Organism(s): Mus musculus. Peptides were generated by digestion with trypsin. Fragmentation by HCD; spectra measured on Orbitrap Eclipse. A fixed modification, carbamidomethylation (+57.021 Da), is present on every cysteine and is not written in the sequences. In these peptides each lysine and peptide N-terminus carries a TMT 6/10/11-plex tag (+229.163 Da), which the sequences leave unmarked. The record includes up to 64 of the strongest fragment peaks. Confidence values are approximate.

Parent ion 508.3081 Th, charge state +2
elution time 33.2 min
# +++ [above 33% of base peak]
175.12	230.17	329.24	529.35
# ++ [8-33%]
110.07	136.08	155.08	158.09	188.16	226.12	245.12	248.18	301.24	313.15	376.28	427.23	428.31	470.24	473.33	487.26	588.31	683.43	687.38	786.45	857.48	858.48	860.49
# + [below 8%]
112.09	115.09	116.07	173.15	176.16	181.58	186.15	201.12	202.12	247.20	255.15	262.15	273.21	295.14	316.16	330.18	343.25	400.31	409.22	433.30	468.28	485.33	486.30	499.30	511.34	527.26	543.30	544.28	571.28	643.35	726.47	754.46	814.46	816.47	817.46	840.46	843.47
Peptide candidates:
* VVTPGASR, 0.99
PTMs: only the fixed ones; Chemical formula: C41[13C]4H79N12[15N]O13; Theoretical neutral mass: 1014.6025 Da; Error: -0.8 ppm; Intensity explained: 64%; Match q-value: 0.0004; Protein's organism: Mus musculus; Measured neutral mass: 1014.602 Da; Stretches of unproven order: P4-G5
Annotation: 112.09 [immonium R-NH3]; 155.08 [internal PG]; 158.09 [y1-NH3]; 175.12 [y1]; 201.12 [internal VT]; 226.12 [internal PGA]; 230.17 [whole tag]; 245.12 [y2-NH3]; 262.15 [y2]; 301.24 [a1]; 313.15 [internal PGAS]; 316.16 [y3-NH3]; 329.24 [b1]; 400.31 [a2]; 428.31 [b2]; 470.24 [y5-NH3]; 487.26 [y5]; 499.30 [precursor-H2O++]; 511.34 [b3-H2O]; 529.35 [b3]; 571.28 [y6-NH3]; 588.31 [y6]; 683.43 [b5]; 687.38 [y7]; 726.47 [a6]; 754.46 [b6]